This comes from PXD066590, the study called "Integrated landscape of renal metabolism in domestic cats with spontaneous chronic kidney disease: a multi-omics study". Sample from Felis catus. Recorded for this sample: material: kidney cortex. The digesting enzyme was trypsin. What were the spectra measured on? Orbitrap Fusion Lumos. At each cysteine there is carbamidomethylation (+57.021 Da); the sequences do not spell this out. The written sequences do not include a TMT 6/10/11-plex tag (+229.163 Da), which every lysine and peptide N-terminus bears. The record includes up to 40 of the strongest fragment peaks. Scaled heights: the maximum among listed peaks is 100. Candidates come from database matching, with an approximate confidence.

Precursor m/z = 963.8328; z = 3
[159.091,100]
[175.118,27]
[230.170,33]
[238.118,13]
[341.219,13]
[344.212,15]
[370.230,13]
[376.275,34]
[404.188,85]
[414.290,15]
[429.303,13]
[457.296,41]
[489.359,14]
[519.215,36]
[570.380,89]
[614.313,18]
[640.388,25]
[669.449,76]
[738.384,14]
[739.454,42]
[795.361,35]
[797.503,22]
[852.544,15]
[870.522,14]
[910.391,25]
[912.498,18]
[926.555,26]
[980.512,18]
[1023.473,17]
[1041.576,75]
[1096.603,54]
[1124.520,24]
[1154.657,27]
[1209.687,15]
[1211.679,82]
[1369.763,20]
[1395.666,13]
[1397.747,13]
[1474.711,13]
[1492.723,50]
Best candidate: NILVQEDLGWPTGLTIDYLN[Deamidated]NDR
How sure: 0.99
Modified residues: deamidation on N20
Formula: C126[13C]4H202N31[15N]O42
Calculated mass: 2888.4759 Da
Mass error: +0.2 ppm
Backbone bonds with an ion: 18 of 22
Protein: EGF-like domain-containing protein (LRP2, A0ABI8A380)
Peak identities: W immonium = 159.091, y1 = 175.118, cleaved tag = 230.170, internal LVQ = 341.219, b1 = 344.212, y3 = 404.188, a2 = 429.303, b2 = 457.296, y4 = 519.215, b3 = 570.380, b4 = 669.449, y6 = 795.361, b5 = 797.503, y7 = 910.391, b6 = 926.555, y8 = 1023.473, b7 = 1041.576, y9 = 1124.520, b8 = 1154.657, b9 = 1211.679, y12 = 1395.666, y13-H2O = 1474.711, y13 = 1492.723